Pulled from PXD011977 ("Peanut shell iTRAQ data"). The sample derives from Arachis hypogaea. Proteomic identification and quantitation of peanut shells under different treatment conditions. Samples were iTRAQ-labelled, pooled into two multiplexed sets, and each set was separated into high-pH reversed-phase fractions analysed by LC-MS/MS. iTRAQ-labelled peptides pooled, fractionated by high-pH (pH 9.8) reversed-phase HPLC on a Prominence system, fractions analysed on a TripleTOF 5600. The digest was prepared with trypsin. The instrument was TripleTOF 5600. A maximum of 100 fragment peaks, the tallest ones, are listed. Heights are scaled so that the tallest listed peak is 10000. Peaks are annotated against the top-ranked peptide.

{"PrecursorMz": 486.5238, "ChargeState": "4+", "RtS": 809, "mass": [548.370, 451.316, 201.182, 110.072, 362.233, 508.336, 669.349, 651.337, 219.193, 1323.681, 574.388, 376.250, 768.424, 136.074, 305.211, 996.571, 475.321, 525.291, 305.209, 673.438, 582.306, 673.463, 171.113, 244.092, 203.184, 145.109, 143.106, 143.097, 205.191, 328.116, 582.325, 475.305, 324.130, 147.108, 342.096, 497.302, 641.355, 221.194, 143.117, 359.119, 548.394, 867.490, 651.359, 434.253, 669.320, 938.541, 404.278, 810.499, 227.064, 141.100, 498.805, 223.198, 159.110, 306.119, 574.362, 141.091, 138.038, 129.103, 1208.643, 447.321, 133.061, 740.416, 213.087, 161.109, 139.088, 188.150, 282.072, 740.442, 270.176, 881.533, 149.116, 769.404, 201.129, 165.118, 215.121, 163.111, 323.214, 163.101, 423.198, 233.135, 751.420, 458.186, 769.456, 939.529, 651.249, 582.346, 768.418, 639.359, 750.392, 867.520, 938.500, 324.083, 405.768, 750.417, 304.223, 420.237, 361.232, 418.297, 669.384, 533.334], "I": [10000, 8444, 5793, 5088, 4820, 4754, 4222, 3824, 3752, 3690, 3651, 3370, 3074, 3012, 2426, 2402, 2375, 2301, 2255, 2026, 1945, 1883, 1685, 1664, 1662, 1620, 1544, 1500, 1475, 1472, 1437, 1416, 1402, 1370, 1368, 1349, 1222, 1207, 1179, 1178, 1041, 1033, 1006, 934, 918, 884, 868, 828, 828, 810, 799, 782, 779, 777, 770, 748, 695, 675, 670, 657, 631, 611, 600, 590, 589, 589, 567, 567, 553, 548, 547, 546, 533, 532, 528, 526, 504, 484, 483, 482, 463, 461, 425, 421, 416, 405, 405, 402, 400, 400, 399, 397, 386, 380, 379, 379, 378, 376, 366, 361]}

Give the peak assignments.
* 136.07 = immonium Y
* 305.21 = whole tag
* 359.12 = int DQD
* 362.23 = b1
* 451.32 = y1
* 458.19 = int VDQD
* 497.30 = a2
* 525.29 = b2
* 548.37 = y2
* 582.33 = b3
* 641.36 = a4
* 651.34 = b4-H2O
* 669.35 = b4
* 750.42 = b5-H2O
* 768.42 = b5
* 867.49 = b6

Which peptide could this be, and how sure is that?
(itraq8)-GYGSVVAVDQDPK(itraq8), 99%

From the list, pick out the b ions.
b1, b2, b3, b4, b5 and b6.

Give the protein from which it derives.
Photosystem I reaction center subunit IV A (Ahy_A02g008241, A0A445EE04), residues 180 to 192; it is shared, with other genes numbering 3.

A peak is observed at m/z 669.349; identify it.
m/z 669.349 = b4; the first 4 residues (GYGS), charge 1+.

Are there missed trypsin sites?
Count: 0.